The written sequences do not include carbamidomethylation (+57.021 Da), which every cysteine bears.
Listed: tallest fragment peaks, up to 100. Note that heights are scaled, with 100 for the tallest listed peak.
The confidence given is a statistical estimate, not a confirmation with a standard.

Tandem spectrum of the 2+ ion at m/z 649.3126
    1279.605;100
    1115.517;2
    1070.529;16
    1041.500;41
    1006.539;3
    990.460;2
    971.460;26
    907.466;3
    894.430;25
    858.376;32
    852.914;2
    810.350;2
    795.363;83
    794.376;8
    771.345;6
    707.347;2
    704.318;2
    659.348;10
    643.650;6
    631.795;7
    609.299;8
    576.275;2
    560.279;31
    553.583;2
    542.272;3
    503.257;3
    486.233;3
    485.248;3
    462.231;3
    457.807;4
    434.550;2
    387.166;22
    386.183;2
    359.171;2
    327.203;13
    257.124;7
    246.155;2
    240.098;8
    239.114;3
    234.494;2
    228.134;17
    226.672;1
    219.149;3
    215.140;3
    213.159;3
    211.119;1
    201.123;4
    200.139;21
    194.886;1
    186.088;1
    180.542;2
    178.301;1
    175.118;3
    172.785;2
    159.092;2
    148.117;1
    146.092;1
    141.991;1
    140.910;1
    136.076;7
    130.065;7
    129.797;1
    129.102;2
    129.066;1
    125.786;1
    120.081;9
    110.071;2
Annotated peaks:
y1 +R	175.118
y4 +TGE	462.231
y5 +F	609.299
y7 +GE	795.363
y8 +V	894.430
y9 +F	1041.500
b2 +QQ	257.124
b4 +FV	503.257
b5 +G	560.279
y10-H2O 2+	576.275
b2-H2O	239.114
b2-NH3	240.098
b3-H2O	386.183
b3-NH3	387.166
b4-H2O	485.248
b4-NH3	486.233
b5-H2O	542.272
F immonium	120.081
Peptide candidates:
#1 QQFVGEFTGER (very high, 99%)
PTMs: none
Formula: C57H84N16O19
Calculated monoisotopic mass: 1296.6099 Da
Precursor mass error: +0.6 ppm
Matched intensity: 43%
Bond coverage: 7 of 10
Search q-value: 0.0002

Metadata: The peptides result from digestion with trypsin. For these measurements the instrument was Orbitrap Fusion Lumos. The software merged each recognised isotope cluster into one peak at charge 1.